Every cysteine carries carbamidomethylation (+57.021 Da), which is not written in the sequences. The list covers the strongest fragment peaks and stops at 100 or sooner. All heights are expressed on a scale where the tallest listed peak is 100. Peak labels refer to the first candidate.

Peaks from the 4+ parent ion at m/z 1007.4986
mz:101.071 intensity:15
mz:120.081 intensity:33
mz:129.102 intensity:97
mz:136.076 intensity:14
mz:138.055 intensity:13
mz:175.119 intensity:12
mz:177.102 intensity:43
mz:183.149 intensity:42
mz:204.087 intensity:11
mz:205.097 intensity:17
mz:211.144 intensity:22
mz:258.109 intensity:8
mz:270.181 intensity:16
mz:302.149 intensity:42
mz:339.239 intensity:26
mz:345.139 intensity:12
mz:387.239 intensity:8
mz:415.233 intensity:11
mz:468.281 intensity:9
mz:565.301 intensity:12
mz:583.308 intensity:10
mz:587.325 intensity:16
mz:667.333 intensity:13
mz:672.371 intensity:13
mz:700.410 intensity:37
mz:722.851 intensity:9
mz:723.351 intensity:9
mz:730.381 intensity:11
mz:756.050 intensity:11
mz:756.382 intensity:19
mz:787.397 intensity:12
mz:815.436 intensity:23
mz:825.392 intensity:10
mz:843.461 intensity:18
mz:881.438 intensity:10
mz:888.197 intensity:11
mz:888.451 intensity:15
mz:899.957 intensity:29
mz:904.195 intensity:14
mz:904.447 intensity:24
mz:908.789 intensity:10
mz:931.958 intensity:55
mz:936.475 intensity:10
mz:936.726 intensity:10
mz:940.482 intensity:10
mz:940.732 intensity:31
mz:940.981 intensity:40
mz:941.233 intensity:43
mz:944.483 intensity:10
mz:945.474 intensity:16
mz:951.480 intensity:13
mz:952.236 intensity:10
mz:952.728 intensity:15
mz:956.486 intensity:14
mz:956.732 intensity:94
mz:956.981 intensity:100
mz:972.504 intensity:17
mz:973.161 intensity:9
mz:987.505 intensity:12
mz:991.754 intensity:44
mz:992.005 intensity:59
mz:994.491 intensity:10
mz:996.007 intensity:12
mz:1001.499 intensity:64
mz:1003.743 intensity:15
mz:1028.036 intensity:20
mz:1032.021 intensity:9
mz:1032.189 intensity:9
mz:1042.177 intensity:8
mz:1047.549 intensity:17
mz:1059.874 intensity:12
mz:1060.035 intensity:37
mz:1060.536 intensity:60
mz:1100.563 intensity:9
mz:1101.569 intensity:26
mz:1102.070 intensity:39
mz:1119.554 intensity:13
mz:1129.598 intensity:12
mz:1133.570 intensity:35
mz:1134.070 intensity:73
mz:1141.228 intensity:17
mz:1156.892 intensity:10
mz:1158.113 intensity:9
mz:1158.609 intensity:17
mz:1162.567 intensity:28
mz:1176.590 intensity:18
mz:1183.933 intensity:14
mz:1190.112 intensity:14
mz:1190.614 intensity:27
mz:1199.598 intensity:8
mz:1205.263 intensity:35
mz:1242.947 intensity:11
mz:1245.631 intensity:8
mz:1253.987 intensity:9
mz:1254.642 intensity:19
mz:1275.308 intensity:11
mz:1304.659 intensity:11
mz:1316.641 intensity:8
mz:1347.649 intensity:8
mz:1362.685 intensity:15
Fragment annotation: 175.119 y1+ +R, 587.325 y5+, 700.410 y6+ +L, 815.436 y7+ +D, 944.483 y8+ +E, 1001.499 y9+ +G, 1129.598 y10+ +K, 565.301 y10++, 667.333 y12++ +GM[Oxidation], 931.958 y17++, 996.007 y18++ +K, 1060.035 y20++ +GA, 1133.570 y21++ +F, 756.050 y21+++, 1190.112 y22++ +L, 956.486 y34++++, 205.097 b2+ +GF, 302.149 b3+ +P, 415.233 b4+ +I, 672.371 b6+ +KE, 787.397 b7+ +D, 1047.549 b9+ +FL, 1176.590 b10+ +E, 1304.659 b11+ +Q, 881.438 b15++, 899.957 y17-CH4SO++, 1028.036 y20-CH4SO++, 1101.569 y21-CH4SO++, 1158.113 y22-CH4SO++, 1245.631 y23-NH3++, 177.102 a2+, 387.239 a4+, 339.239 int. PIK, 345.139 int. EQS, 468.281 int. PIKE, 583.308 int. PIKED, 730.381 int. PIKEDF, 101.071 imm Q, 120.081 imm F, 756.382 y21+++ isotope, 1060.536 y20++ isotope, 1102.070 y21-CH4SO++ isotope, 1134.070 y21++ isotope, 1158.609 y22-CH4SO++ isotope, 1190.614 y22++ isotope
Plausible peptides: {"GFPIKEDFLEQSEQLFGAKPMSLTGM[Oxidation]KGEDLANINR": 0.90, "GFPIKEDFLEQSEQLFGAKPM[Oxidation]SLTGMKGEDLANINR": 0.10}
Elemental formula: C177H280N46O57S2 | Monoisotopic mass: 4025.9867 Da | Bond coverage: 21 of 35 | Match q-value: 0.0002 | Measured neutral mass: 4025.965 Da

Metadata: Digested with trypsin. Note that the instrument was Q Exactive HF-X.